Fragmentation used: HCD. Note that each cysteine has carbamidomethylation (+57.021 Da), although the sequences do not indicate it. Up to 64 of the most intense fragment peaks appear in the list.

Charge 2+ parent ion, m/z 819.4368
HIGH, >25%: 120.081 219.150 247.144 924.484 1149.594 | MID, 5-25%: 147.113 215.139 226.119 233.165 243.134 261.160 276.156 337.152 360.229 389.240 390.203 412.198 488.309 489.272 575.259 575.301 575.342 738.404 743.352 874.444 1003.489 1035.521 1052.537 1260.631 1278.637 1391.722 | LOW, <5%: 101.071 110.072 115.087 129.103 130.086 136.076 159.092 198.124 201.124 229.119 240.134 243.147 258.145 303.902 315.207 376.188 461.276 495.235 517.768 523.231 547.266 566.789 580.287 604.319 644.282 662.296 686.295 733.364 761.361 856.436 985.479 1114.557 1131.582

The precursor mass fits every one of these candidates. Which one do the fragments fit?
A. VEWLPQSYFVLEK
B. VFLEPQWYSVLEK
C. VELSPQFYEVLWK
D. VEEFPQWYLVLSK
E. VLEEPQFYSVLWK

(B)
In terms of matched b and y ions, the counts are 6 for A, 15 for B, 2 for C, 2 for D and 1 for E.

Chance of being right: 99%
Peak assignments: 101.071 (imm. Q); 120.081 (imm. F); 129.103 (y1-H2O); 130.086 (y1-NH3); 136.076 (imm. Y); 147.113 (y1); 159.092 (imm. W); 198.124 (PQ-CO internal); 215.139 (LE-CO internal); 219.150 (a2); 226.119 (PQ internal); 233.165 (FL-CO internal); 243.134 (LE internal); 247.144 (b2); 258.145 (y2-H2O); 261.160 (FL internal); 276.156 (y2); 360.229 (b3); 389.240 (y3); 390.203 (FLE internal); 412.198 (PQW internal); 461.276 (a4); 488.309 (y4); 489.272 (b4); 517.768 (y8-H2O²⁺); 566.789 (y9-NH3²⁺); 575.259 (PQWY internal); 575.301 (y9²⁺); 575.342 (y5); 662.296 (PQWYS internal); 738.404 (y6); 761.361 (PQWYSV internal); 924.484 (y7); 1035.521 (y8-NH3); 1052.537 (y8); 1131.582 (y9-H2O); 1149.594 (y9); 1260.631 (y10-H2O); 1278.637 (y10); 1391.722 (y11)